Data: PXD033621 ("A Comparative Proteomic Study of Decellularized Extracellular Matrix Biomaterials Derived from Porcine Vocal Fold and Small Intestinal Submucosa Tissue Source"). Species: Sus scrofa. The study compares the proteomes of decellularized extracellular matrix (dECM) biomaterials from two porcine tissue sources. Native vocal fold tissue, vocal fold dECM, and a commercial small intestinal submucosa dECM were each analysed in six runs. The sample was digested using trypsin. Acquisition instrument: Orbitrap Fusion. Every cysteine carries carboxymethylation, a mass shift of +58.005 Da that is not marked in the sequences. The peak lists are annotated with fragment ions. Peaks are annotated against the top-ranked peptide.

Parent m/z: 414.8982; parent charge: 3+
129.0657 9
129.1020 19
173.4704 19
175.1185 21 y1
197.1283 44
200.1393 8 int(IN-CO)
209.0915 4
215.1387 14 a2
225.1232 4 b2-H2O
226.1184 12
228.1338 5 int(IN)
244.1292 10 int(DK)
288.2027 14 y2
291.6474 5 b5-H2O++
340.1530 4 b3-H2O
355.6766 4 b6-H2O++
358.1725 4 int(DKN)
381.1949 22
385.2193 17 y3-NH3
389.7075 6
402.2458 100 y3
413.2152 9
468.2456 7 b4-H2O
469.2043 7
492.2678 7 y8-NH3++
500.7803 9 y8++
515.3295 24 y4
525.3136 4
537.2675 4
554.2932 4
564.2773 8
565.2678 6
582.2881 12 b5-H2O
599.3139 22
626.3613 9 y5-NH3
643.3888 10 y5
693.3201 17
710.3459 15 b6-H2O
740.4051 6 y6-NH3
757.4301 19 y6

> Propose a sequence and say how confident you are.
EIDKNQINIR
Conf.: firm

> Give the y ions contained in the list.
y1, y2, y3, y4, y5, y6 and y8.